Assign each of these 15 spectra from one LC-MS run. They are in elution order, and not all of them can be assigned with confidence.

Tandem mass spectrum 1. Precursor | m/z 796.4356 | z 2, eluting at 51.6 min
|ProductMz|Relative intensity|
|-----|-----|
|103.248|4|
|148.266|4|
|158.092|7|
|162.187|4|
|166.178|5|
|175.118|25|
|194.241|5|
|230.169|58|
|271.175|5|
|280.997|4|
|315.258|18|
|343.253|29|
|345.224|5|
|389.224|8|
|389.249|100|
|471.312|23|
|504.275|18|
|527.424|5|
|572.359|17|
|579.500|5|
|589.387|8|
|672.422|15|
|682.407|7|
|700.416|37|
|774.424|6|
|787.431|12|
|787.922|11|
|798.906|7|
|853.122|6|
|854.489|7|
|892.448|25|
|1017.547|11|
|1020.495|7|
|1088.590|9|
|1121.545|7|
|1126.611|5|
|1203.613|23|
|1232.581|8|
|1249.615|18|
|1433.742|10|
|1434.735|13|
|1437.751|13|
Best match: [TMT6plex]-IQTQPGYAN[Deamidated]TLR 99%
Monoisotopic mass: 1590.8569 Da
Cleavages seen: 9 of 11
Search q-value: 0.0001
Residues the ladder does not order: P5-G6, T10-L11
Peak labels: 175.118 -> y1 +R, 389.249 -> y3 +TL, 504.275 -> y4 +N[Deamidated], 892.448 -> y8, 1121.545 -> y10 +TQ, 1249.615 -> y11 +Q, 343.253 -> b1 +[TMT6plex]-I, 471.312 -> b2 +Q, 572.359 -> b3 +T, 700.416 -> b4 +Q, 854.489 -> b6 +PG, 1017.547 -> b7 +Y, 1088.590 -> b8 +A, 1203.613 -> b9 +N[Deamidated], 158.092 -> y1-NH3, 271.175 -> y2-NH3, 1232.581 -> y11-NH3, 682.407 -> b4-H2O, 315.258 -> a1, 672.422 -> a4, 787.431 -> precursor-H2O++, 787.922 -> precursor-NH3++, 230.169 -> intact tag

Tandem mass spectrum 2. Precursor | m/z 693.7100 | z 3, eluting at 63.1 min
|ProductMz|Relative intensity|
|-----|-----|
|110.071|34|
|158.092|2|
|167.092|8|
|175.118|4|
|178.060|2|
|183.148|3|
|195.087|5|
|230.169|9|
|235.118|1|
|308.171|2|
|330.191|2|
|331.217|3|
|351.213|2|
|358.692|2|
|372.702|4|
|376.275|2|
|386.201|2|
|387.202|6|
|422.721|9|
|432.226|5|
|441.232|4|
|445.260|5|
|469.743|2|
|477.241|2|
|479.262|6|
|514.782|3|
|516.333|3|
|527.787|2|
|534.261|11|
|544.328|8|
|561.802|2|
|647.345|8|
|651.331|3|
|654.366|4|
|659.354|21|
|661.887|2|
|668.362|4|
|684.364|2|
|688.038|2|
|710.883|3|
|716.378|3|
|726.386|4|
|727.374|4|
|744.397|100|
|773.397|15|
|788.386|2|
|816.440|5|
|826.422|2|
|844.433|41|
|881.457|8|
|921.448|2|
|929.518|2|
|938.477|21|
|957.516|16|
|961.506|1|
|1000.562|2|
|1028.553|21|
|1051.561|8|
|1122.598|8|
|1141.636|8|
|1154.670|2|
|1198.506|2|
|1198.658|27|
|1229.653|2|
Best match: [TMT6plex]-TNVN[Deamidated]GGAIALGHPLGGSGTR 99%
Monoisotopic mass: 2078.1072 Da
Cleavages seen: 16 of 19
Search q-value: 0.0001
Residues the ladder does not order: G16-T19
Peak labels: 175.118 -> y1 +R, 477.241 -> y5, 534.261 -> y6 +G, 647.345 -> y7 +L, 744.397 -> y8 +P, 372.702 -> y8++, 881.457 -> y9 +H, 441.232 -> y9++, 938.477 -> y10 +G, 469.743 -> y10++, 1051.561 -> y11 +L, 1122.598 -> y12 +A, 561.802 -> y12++, 710.883 -> y16++, 331.217 -> b1 +[TMT6plex]-T, 445.260 -> b2 +N, 544.328 -> b3 +V, 659.354 -> b4 +N[Deamidated], 716.378 -> b5 +G, 773.397 -> b6 +G, 844.433 -> b7 +A, 957.516 -> b8 +I, 1028.553 -> b9 +A, 1141.636 -> b10 +L, 1198.658 -> b11 +G, 668.362 -> b12++ +H, 158.092 -> y1-NH3, 726.386 -> y8-H2O, 727.374 -> y8-NH3, 432.226 -> y9-H2O++, 921.448 -> y10-NH3, 826.422 -> b7-H2O, 516.333 -> a3, 816.440 -> a7, 929.518 -> a8, 1000.562 -> a9, 688.038 -> precursor-NH3+++, 167.092 -> int GH-CO, 195.087 -> int GH, 235.118 -> int HP, 308.171 -> int LGH, 110.071 -> imm H, 230.169 -> intact tag

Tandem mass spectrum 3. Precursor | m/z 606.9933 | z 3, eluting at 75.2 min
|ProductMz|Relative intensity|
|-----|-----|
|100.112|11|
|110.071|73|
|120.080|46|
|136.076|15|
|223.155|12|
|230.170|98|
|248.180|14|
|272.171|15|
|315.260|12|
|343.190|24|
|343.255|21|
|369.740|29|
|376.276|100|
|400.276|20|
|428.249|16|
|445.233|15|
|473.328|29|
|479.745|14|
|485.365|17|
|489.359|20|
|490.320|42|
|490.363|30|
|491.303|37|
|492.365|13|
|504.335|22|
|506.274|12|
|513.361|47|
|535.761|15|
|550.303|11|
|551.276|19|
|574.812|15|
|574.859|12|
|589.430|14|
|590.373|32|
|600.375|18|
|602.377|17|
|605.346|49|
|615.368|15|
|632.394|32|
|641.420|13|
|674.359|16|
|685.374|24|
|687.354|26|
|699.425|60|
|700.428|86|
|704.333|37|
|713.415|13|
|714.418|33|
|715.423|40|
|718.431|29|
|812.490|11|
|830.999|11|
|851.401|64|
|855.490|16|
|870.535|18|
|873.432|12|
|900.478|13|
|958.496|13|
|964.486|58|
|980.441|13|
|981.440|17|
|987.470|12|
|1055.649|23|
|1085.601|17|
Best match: [TMT6plex]-SEEEFIHIN[Deamidated]NK[TMT6plex] 55%; or [TMT6plex]-SEEEFIHINN[Deamidated]K[TMT6plex] 45%
The fragments leave the site open.
Peak labels (best match): 376.276 -> y1 +K[TMT6plex], 490.320 -> y2 +N, 605.346 -> y3 +N[Deamidated], 718.431 -> y4 +I, 855.490 -> y5 +H, 428.249 -> y5++, 704.333 -> b4, 851.401 -> b5 +F, 964.486 -> b6 +I, 551.276 -> b7++ +H, 110.071 -> imm H, 120.080 -> imm F, 230.170 -> intact tag

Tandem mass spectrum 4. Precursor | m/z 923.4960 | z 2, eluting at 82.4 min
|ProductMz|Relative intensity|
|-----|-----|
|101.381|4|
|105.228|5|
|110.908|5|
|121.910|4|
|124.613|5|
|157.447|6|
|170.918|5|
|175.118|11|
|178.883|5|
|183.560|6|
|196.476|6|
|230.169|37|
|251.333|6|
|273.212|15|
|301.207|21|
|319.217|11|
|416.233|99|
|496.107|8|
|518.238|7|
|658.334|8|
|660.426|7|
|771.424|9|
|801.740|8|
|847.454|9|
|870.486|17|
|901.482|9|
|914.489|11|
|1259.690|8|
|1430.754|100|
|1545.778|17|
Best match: [TMT6plex]-AN[Deamidated]GGGALVENTTVGISR 99%
Monoisotopic mass: 1844.9795 Da
Cleavages seen: 8 of 16
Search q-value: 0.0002
Residues the ladder does not order: N10-S16
Peak labels: 175.118 -> y1 +R, 847.454 -> y8, 1259.690 -> y12, 1430.754 -> y15 +GGG, 1545.778 -> y16 +N[Deamidated], 301.207 -> b1 +[TMT6plex]-A, 416.233 -> b2 +N[Deamidated], 658.334 -> b6, 771.424 -> b7 +L, 870.486 -> b8 +V, 273.212 -> a1, 914.489 -> precursor-H2O++, 230.169 -> intact tag

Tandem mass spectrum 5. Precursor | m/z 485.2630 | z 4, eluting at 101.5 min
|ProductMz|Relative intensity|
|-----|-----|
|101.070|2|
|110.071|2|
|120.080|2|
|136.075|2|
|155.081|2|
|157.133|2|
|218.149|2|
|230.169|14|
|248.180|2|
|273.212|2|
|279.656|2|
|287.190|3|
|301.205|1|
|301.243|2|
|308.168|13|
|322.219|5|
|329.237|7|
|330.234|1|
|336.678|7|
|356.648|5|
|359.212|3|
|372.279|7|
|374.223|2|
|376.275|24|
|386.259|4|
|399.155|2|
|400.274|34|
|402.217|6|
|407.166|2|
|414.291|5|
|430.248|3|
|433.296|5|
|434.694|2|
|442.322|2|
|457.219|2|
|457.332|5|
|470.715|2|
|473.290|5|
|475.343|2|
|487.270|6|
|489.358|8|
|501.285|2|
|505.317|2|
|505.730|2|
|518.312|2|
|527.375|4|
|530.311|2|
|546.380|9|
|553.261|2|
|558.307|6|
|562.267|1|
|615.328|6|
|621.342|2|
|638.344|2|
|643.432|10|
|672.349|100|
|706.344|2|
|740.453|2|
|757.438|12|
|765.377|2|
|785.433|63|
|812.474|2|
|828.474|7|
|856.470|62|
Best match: [TMT6plex]-AQEGGGSEVFQELK[TMT6plex] with an M+1 precursor 40%; or [TMT6plex]-AQEGGGSEVFQ[Deamidated]ELK[TMT6plex] 20%; or something unlisted 40%
Deamidation and a 13C precursor both add about 1 Da.
Peak labels (best match): 376.275 -> y1 +K[TMT6plex], 489.358 -> y2 +L, 301.205 -> b1 +[TMT6plex]-A, 558.307 -> b3 +QE, 615.328 -> b4 +G, 672.349 -> b5 +G, 273.212 -> a1, 530.311 -> a3, 101.070 -> imm Q, 120.080 -> imm F, 230.169 -> intact tag

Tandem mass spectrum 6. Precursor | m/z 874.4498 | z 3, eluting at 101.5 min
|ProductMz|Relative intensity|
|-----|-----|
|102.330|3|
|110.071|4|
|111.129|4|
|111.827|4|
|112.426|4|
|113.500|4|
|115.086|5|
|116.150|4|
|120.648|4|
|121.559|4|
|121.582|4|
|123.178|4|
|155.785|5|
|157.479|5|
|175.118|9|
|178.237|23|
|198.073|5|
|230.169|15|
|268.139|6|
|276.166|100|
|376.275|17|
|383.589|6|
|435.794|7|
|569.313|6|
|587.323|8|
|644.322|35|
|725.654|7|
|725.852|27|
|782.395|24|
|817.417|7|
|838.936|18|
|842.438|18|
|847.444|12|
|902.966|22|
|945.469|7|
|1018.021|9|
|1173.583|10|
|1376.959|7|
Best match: [TMT6plex]-ELDRESQAEYLLQVQAQN[Deamidated]TR 90%
Monoisotopic mass: 2620.3296 Da
Cleavages seen: 8 of 19
Residues the ladder does not order: E1-D3, R4-E9, V14-N18
Peak labels: 175.118 -> y1 +R, 276.166 -> y2 +T, 817.417 -> y7, 945.469 -> y8 +Q, 1018.021 -> y17++, 587.323 -> b3 +[TMT6plex]-ELD, 644.322 -> b9++, 725.852 -> b10++ +Y, 782.395 -> b11++ +L, 838.936 -> b12++ +L, 902.966 -> b13++ +Q, 1173.583 -> b18++, 569.313 -> b3-H2O, 230.169 -> intact tag

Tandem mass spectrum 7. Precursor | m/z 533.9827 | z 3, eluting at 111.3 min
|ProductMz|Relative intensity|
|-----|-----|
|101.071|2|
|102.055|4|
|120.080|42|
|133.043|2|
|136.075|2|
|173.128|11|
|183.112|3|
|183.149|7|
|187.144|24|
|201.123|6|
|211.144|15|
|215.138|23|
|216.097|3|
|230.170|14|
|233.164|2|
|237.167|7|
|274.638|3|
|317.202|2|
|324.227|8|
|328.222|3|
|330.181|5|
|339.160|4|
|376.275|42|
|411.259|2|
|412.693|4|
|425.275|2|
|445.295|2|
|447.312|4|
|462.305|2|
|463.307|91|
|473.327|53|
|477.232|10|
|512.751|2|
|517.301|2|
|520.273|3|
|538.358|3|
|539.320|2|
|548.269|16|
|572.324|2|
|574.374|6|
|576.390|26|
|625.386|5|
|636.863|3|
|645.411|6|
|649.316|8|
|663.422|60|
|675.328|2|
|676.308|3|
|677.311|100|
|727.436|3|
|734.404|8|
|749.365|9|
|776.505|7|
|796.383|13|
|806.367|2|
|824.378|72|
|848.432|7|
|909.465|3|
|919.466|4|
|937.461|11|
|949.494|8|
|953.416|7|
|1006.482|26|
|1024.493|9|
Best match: TIIPLISQC[Carbamidomethyl]TPK[TMT6plex] 99%
Monoisotopic mass: 1598.9269 Da
Cleavages seen: 9 of 11
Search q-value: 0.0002
Residues the ladder does not order: T1-I2, S7-Q8
Peak labels: 376.275 -> y1 +K[TMT6plex], 473.327 -> y2 +P, 237.167 -> y2++, 574.374 -> y3 +T, 734.404 -> y4 +C[Carbamidomethyl], 949.494 -> y6 +SQ, 636.863 -> y9++ +PLI, 215.138 -> b2 +TI, 328.222 -> b3 +I, 425.275 -> b4 +P, 538.358 -> b5 +L, 187.144 -> a2, 324.227 -> int IIP, 411.259 -> int PLIS, 539.320 -> int PLISQ, 101.071 -> imm Q, 133.043 -> imm C(cam), 230.170 -> intact tag

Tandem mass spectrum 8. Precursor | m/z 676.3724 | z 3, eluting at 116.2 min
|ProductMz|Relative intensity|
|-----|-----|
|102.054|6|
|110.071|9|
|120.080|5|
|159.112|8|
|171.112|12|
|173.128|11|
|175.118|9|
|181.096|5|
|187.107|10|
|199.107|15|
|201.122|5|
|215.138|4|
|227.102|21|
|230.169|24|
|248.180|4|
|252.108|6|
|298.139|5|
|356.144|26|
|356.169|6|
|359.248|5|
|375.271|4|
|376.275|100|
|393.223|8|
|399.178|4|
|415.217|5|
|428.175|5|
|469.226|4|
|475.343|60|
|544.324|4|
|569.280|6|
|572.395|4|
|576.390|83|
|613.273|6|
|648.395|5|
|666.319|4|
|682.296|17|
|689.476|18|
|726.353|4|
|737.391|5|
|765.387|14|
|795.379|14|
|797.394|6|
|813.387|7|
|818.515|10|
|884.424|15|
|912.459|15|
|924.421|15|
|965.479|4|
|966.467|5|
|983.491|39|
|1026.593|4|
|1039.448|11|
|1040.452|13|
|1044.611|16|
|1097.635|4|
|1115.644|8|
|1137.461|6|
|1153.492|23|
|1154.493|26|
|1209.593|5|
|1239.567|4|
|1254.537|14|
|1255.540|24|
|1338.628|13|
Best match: VSLDVNHFAPEELTVK[TMT6plex] 99%
Monoisotopic mass: 2026.0938 Da
Cleavages seen: 10 of 15
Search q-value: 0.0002
Residues the ladder does not order: V1-S2, L3-D4, V5-H7, P10-E11
Peak labels: 376.275 -> y1 +K[TMT6plex], 475.343 -> y2 +V, 576.390 -> y3 +T, 689.476 -> y4 +L, 818.515 -> y5 +E, 1044.611 -> y7 +PE, 1115.644 -> y8 +A, 187.107 -> b2 +VS, 415.217 -> b4 +LD, 765.387 -> b7 +VNH, 912.459 -> b8 +F, 983.491 -> b9 +A, 1209.593 -> b11 +PE, 1338.628 -> b12 +E, 726.353 -> b13++ +L, 359.248 -> y1-NH3, 1026.593 -> y7-H2O, 1097.635 -> y8-H2O, 965.479 -> b9-H2O, 966.467 -> b9-NH3, 159.112 -> a2, 737.391 -> a7, 173.128 -> int SL-CO, 199.107 -> int PE-CO, 201.122 -> int SL, 215.138 -> int LT, 227.102 -> int PE, 252.108 -> int NH, 298.139 -> int APE, 356.144 -> int PEE, 356.169 -> int HFA, 399.178 -> int NHF, 469.226 -> int PEEL, 102.054 -> imm E, 110.071 -> imm H, 120.080 -> imm F, 230.169 -> intact tag

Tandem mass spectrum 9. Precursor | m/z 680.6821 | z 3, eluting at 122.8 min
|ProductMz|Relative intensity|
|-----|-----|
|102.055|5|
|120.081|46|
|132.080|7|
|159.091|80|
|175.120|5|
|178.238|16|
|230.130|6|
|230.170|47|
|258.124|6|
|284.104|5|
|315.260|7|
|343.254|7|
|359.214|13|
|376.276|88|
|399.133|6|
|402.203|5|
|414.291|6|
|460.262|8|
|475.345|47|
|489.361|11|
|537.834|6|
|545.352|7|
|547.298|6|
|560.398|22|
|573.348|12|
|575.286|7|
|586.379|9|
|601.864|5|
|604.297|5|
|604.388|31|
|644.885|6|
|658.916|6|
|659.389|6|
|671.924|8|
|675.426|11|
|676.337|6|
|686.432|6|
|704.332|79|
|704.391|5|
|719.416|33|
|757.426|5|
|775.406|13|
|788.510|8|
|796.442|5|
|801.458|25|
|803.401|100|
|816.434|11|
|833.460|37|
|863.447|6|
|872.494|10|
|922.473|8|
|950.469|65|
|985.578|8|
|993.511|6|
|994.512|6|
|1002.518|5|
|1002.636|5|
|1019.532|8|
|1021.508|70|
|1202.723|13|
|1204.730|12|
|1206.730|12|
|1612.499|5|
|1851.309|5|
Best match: [TMT6plex]-SEEEVFAWNN[Deamidated]EVK[TMT6plex] 98%
Monoisotopic mass: 2039.0253 Da
Cleavages seen: 10 of 12
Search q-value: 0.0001
Residues the ladder does not order: S1-E3
Peak labels: 376.276 -> y1 +K[TMT6plex], 475.345 -> y2 +V, 604.388 -> y3 +E, 719.416 -> y4 +N[Deamidated], 833.460 -> y5 +N, 1019.532 -> y6 +W, 575.286 -> b3 +[TMT6plex]-SEE, 704.332 -> b4 +E, 803.401 -> b5 +V, 950.469 -> b6 +F, 1021.508 -> b7 +A, 586.379 -> y3-H2O, 816.434 -> y5-NH3, 1002.518 -> y6-NH3, 547.298 -> a3, 676.337 -> a4, 775.406 -> a5, 922.473 -> a6, 993.511 -> a7, 230.130 -> int AW-CO, 258.124 -> int AW, 102.055 -> imm E, 120.081 -> imm F, 159.091 -> imm W, 230.170 -> intact tag, 994.512 -> a7 13C

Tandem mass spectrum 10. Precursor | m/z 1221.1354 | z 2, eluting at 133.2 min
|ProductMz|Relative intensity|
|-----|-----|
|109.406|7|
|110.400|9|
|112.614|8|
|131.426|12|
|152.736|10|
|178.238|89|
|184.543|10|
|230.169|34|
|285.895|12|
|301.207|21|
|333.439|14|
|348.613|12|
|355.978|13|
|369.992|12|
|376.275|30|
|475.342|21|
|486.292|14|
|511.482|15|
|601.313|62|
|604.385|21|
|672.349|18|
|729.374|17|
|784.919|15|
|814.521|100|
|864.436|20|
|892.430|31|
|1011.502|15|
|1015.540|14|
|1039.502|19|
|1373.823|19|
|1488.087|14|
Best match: [TMT6plex]-AANDAGYFNNEMVPIEVK[TMT6plex] with an M+1 precursor 99%
Monoisotopic mass: 2439.2510 Da
Cleavages seen: 10 of 17
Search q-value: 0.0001
Residues the ladder does not order: A2-D4, N9-V13, P14-I15
Peak labels: 376.275 -> y1 +K[TMT6plex], 475.342 -> y2 +V, 604.385 -> y3 +E, 814.521 -> y5 +PI, 301.207 -> b1 +[TMT6plex]-A, 601.313 -> b4 +AND, 672.349 -> b5 +A, 729.374 -> b6 +G, 892.430 -> b7 +Y, 1039.502 -> b8 +F, 864.436 -> a7, 1011.502 -> a8, 230.169 -> intact tag

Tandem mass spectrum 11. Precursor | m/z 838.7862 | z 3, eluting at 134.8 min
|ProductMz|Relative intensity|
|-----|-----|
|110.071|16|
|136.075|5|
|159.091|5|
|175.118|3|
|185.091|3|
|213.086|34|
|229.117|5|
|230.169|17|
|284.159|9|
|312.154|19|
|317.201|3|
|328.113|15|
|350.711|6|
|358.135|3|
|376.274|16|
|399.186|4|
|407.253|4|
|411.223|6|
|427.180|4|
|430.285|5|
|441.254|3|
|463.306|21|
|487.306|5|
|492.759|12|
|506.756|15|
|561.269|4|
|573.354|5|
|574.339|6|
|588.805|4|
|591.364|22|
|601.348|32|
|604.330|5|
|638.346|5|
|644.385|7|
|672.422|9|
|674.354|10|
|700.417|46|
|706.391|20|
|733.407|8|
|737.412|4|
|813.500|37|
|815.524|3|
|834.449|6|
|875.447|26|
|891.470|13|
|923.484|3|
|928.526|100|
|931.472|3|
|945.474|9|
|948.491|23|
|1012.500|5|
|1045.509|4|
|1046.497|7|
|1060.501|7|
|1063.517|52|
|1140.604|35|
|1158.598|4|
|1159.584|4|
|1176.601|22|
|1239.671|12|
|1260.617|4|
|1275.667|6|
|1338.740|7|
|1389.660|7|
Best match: [TMT6plex]-SLGNVIDPDVVIN[Deamidated]GGQDQSK[TMT6plex] 90%
Monoisotopic mass: 2513.3379 Da
Cleavages seen: 18 of 19
Residues the ladder does not order: P8-D9
Peak labels: 376.274 -> y1 +K[TMT6plex], 463.306 -> y2 +S, 591.364 -> y3 +Q, 706.391 -> y4 +D, 834.449 -> y5 +Q, 891.470 -> y6 +G, 948.491 -> y7 +G, 1063.517 -> y8 +N[Deamidated], 1176.601 -> y9 +I, 588.805 -> y9++, 1275.667 -> y10 +V, 317.201 -> b1 +[TMT6plex]-S, 430.285 -> b2 +L, 487.306 -> b3 +G, 601.348 -> b4 +N, 700.417 -> b5 +V, 813.500 -> b6 +I, 928.526 -> b7 +D, 1140.604 -> b9 +PD, 1239.671 -> b10 +V, 1338.740 -> b11 +V, 573.354 -> y3-H2O, 574.339 -> y3-NH3, 931.472 -> y7-NH3, 1045.509 -> y8-H2O, 1046.497 -> y8-NH3, 1158.598 -> y9-H2O, 1159.584 -> y9-NH3, 672.422 -> a5, 185.091 -> int DP-CO, 213.086 -> int DP, 229.117 -> int ID, 312.154 -> int PDV, 328.113 -> int DPD, 358.135 -> int N[Deamidated]GGQ, 411.223 -> int PDVV, 427.180 -> int DPDV, 230.169 -> intact tag

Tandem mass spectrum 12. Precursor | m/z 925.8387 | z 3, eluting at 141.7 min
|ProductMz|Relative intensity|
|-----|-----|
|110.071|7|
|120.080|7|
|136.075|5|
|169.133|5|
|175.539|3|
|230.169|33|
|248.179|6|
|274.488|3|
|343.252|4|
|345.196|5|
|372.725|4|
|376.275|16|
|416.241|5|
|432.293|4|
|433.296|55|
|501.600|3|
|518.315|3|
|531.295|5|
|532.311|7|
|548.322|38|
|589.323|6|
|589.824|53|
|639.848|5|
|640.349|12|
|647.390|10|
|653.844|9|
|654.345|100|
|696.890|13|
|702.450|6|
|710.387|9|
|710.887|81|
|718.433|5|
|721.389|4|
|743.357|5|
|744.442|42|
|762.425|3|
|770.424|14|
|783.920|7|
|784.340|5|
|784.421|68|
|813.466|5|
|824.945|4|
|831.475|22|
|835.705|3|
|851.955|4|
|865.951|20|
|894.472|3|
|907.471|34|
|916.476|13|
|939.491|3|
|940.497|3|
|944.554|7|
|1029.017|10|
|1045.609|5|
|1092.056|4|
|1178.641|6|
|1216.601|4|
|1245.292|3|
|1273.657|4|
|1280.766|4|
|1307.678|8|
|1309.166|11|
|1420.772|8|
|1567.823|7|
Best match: [TMT6plex]-DK[TMT6plex]PTYDEIFYTLSPVN[Deamidated]GK[TMT6plex] 99%
Monoisotopic mass: 2774.4987 Da
Cleavages seen: 15 of 17
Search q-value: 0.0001
Residues the ladder does not order: P3-Y5
Peak labels: 376.275 -> y1 +K[TMT6plex], 433.296 -> y2 +G, 548.322 -> y3 +N[Deamidated], 647.390 -> y4 +V, 744.442 -> y5 +P, 372.725 -> y5++, 831.475 -> y6 +S, 416.241 -> y6++, 944.554 -> y7 +L, 1045.609 -> y8 +T, 345.196 -> b1 +[TMT6plex]-D, 702.450 -> b2 +K[TMT6plex], 532.311 -> b5++ +PTY, 1178.641 -> b6 +D, 589.824 -> b6++, 1307.678 -> b7 +E, 654.345 -> b7++, 1420.772 -> b8 +I, 710.887 -> b8++, 1567.823 -> b9 +F, 784.421 -> b9++, 865.951 -> b10++ +Y, 916.476 -> b11++ +T, 531.295 -> y3-NH3, 813.466 -> y6-H2O, 1029.017 -> y16-NH3++, 907.471 -> b11-H2O++, 120.080 -> imm F, 136.075 -> imm Y, 230.169 -> intact tag

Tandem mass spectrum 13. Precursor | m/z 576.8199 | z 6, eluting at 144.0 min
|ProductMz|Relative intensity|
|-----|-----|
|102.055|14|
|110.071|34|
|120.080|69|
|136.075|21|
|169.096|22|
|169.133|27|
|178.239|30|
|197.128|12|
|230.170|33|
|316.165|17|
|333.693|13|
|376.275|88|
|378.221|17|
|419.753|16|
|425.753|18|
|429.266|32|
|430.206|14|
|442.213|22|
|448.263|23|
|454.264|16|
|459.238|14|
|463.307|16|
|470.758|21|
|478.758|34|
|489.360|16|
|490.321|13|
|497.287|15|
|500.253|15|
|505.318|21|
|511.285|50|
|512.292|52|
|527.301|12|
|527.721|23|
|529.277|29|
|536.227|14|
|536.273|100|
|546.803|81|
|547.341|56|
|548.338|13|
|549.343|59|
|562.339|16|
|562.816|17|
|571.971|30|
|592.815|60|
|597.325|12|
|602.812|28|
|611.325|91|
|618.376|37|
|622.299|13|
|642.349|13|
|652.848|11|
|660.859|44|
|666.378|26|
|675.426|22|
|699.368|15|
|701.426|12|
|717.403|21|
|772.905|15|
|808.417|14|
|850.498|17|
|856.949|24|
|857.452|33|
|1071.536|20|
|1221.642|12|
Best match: [TMT6plex]-HIADLAGNAEVILPVPAFNVIN[Deamidated]GGSHAGNK[TMT6plex] with an M+1 precursor 90%
Monoisotopic mass: 3453.8774 Da
Cleavages seen: 21 of 29
Residues the ladder does not order: H1-D4, L5-A6, L13-V15, G23-S25
Peak labels: 376.275 -> y1 +K[TMT6plex], 490.321 -> y2 +N, 547.341 -> y3 +G, 618.376 -> y4 +A, 378.221 -> y5++ +H, 478.758 -> y8++ +GGS, 1071.536 -> y9 +N[Deamidated], 536.273 -> y9++, 592.815 -> y10++ +I, 642.349 -> y11++ +V, 699.368 -> y12++ +N, 772.905 -> y13++ +F, 808.417 -> y14++ +A, 856.949 -> y15++ +P, 666.378 -> b4, 333.693 -> b4++, 850.498 -> b6 +LA, 425.753 -> b6++, 454.264 -> b7++ +G, 511.285 -> b8++ +N, 546.803 -> b9++ +A, 1221.642 -> b10 +E, 611.325 -> b10++, 660.859 -> b11++ +V, 717.403 -> b12++ +I, 602.812 -> b10-NH3++, 169.096 -> int PA, 169.133 -> int PV-CO, 197.128 -> int PV, 316.165 -> int PAF, 430.206 -> int PAFN, 529.277 -> int PAFNV, 102.055 -> imm E, 110.071 -> imm H, 120.080 -> imm F, 230.170 -> intact tag, 857.452 -> y15++ 13C

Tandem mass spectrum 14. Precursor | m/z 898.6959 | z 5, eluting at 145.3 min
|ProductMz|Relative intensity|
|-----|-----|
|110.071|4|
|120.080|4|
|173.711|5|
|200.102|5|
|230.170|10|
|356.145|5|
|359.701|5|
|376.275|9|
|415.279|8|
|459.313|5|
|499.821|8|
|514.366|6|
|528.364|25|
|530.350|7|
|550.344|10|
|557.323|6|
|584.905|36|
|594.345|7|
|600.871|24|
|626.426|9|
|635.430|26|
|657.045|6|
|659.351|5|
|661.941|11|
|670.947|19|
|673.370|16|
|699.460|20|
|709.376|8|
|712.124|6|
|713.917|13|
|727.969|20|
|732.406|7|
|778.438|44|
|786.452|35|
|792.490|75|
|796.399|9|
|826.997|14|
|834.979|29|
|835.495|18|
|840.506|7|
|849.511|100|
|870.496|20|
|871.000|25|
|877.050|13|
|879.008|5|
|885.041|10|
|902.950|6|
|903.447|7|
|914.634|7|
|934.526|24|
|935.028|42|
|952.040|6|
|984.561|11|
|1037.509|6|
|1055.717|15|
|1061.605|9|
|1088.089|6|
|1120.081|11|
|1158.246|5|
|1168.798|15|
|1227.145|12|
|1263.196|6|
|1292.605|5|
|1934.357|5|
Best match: [TMT6plex]-QSK[TMT6plex]PVTTPEEIAQVATISAN[Deamidated]GDK[TMT6plex]EIGNIISDAM[Oxidation]K[TMT6plex] 80%; or something unlisted 20%
Peak labels: 376.275 -> y1 +K[TMT6plex], 594.345 -> y3 +AM[Oxidation], 709.376 -> y4 +D, 796.399 -> y5 +S, 499.821 -> b5++, 550.344 -> b6++ +T, 600.871 -> b7++ +T, 713.917 -> b9++ +PE, 778.438 -> b10++ +E, 834.979 -> b11++ +I, 870.496 -> b12++ +A, 934.526 -> b13++ +Q, 1263.196 -> b20++, 459.313 -> y2-CH4SO, 530.350 -> y3-CH4SO, 732.406 -> y5-CH4SO, 356.145 -> int PEE, 659.351 -> int GDK[TMT6plex]E, 230.170 -> intact tag, 871.000 -> b12++ 13C, 935.028 -> b13++ 13C

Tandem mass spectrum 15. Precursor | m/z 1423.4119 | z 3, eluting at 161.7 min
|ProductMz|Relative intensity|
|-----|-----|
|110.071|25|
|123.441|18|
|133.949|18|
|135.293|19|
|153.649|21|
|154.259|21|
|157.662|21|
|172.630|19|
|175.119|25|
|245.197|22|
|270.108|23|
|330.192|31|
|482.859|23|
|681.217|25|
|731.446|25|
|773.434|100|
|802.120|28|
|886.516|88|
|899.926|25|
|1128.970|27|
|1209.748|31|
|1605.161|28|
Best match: [TMT6plex]-GGSITQIPILTMPNDDITHPIPDLTGFITEGQIYVDR with an M+1 precursor 60%; or something unlisted 40%
Peak labels: 175.119 -> y1 +R, 773.434 -> b6, 886.516 -> b7 +I, 1209.748 -> b10 +PIL, 110.071 -> imm H

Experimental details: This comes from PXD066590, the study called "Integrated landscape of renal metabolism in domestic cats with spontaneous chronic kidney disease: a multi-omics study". Species sampled: Felis catus. Digestion protease: trypsin. Instrument for these spectra: Orbitrap Fusion Lumos.